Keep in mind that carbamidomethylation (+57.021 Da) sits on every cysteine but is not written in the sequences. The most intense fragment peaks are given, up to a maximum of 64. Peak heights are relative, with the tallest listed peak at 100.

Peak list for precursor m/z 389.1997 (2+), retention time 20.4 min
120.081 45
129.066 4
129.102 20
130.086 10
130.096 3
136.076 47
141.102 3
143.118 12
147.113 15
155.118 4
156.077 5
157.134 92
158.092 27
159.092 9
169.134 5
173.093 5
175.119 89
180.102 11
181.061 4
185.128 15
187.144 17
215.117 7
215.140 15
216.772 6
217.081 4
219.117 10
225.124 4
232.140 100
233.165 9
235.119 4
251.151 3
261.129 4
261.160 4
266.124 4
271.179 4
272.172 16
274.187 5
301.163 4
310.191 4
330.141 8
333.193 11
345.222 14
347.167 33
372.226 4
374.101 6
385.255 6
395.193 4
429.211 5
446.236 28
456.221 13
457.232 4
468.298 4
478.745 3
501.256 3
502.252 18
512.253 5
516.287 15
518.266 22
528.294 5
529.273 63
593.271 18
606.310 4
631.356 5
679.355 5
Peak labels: a2 at 157.134, y1-NH3 at 158.092, y1 at 175.119, b2 at 185.128, y2-NH3 at 215.117, y2 at 232.140, internal-IM[Oxidation] at 261.129, y3-NH3 at 330.141, y3 at 347.167, y4-NH3 at 429.211, y4 at 446.236, y5-CH4SO at 529.273, y5 at 593.271
Potential peptides: {"AIM[Oxidation]VN[Deamidated]GR": "near certain"}
PTMs: oxidation on M3 and deamidation on N5
Formula: C31H56N10O11S
Theoretical neutral mass: 776.3851 Da
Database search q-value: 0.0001

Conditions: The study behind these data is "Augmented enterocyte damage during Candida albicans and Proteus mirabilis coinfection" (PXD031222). The study's record names Candida albicans and Proteus mirabilis HI4320. Recorded for this sample: strain: HI4320; medium: KBM cell culture medium; treatment: none (unconditioned medium); time: 5 h. Cleaved with trypsin. The mass spectrometer was Q Exactive HF.